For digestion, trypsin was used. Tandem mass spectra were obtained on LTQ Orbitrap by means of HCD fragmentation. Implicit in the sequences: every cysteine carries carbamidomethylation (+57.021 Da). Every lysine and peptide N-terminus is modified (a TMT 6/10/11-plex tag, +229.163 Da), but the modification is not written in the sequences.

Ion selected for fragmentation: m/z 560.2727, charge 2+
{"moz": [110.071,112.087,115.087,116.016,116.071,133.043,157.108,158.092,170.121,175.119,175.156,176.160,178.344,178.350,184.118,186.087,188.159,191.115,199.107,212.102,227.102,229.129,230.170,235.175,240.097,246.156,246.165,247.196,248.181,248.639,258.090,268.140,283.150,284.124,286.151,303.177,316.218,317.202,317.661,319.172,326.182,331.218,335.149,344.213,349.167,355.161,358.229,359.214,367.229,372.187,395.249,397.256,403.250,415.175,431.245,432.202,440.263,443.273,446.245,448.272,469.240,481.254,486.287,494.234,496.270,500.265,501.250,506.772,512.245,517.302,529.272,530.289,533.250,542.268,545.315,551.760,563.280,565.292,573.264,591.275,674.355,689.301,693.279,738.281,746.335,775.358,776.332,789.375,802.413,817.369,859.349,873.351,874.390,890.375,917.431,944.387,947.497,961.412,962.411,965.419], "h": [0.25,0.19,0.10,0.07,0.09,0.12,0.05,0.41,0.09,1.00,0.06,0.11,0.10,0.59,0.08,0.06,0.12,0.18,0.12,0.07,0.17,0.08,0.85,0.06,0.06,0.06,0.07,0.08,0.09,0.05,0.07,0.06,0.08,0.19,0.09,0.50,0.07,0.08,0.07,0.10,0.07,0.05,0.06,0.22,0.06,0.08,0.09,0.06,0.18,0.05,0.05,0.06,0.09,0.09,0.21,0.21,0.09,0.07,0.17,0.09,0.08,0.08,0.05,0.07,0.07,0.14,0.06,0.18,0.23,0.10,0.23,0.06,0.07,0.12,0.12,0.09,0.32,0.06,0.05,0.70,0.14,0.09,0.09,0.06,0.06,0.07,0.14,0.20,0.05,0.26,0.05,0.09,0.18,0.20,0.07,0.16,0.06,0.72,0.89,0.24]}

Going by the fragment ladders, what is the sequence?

Precursor m/z 560.2727 at 2+ works out to 1118.531 Da neutral mass.

y-ion ladder, read starting at the C-terminus, from H2O plus a proton (19.018):
y1 175.119: +156.101 = R
y2 246.156: +71.037 = A
y3 303.177: +57.021 = G
y5 529.272: +226.095 = a gap that may be E + P (this step gives no order)
y6 689.301: +160.029 = C(+57.02)
y7 776.332: +87.031 = S
Subtract the last y ion from the whole peptide (MH+): 343.21 = N with the terminal +229.16

b series, N-terminal end first, starting from the mass of a proton (1.007):
b1 344.213: +343.206 = N with the terminal +229.16
b2 431.245: +87.032 = S
b3 591.275: +160.030 = C(+57.02)
b5 817.369: +226.094 = a gap that may be E + P (this step gives no order)
b6 874.390: +57.021 = G
Remaining mass between the last b ion and MH+ - H2O: 227.14 = a gap that may be A + R, or L/I + N, or Q + V (this step gives no order)

From these steps alone: NSC[226.094 Da]GAR.

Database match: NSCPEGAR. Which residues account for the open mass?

PE accounts for the 226.094 gap (calc. 226.095).
Its calculated mass is 1118.534 Da, and the precursor gives 1118.531.

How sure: 98%
Peaks accounted for: 112.09 Imm-R-NH3 | 133.04 Imm-C(cam) | 157.11 y1-H2O+ | 158.09 y1-NH3+ | 175.12 y1+ | 229.13 y2-NH3+ | 230.17 cleaved tag | 246.16 y2+ | 284.12 PEG internal | 286.15 y3-NH3+ | 303.18 y3+ | 316.22 a1+ | 344.21 b1+ | 355.16 PEGA internal | 403.25 a2+ | 431.25 b2+ | 512.25 y5-NH3+ | 529.27 y5+ | 551.76 precursor-NH3++ | 563.28 a3+ | 573.26 b3-H2O+ | 591.28 b3+ | 689.30 y6+ | 776.33 y7+ | 789.38 a5+ | 817.37 b5+ | 874.39 b6+